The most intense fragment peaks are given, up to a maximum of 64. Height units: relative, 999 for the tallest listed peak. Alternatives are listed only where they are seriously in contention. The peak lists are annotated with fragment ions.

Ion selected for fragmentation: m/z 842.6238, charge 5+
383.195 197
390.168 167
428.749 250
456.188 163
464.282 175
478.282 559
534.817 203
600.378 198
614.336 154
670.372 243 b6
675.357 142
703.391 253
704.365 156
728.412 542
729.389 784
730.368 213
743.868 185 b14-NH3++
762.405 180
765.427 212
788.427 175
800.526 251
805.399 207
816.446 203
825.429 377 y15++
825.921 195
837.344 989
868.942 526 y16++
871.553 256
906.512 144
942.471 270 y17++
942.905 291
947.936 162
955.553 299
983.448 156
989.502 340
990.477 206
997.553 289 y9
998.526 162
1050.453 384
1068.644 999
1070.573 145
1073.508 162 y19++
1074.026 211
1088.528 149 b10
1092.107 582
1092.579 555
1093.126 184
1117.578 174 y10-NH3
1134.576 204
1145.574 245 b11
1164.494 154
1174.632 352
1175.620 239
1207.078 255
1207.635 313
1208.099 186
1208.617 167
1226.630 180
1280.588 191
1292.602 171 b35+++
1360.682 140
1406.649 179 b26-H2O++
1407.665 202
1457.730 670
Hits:
1. RLQSGQFGDVGFNPYEPAVDFFSGDVMIHPVTNRPADK isolated at M+1: 0.30
2. RLQSGQFGDVGFN(deam)PYEPAVDFFSGDVMIHPVTNRPADK: 0.25
Deamidation and a 13C precursor both add about 1 Da.
Precursor neutral mass: 4208.083 Da (M+1 peak)

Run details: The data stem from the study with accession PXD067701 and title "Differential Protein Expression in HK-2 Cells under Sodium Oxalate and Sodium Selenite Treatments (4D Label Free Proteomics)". Species of origin: Homo sapiens. Sample details: strain: HK-2; material: cells; treatment: sodium oxalate. enzyme=trypsin. Fragmentation by HCD; spectra measured on Q Exactive.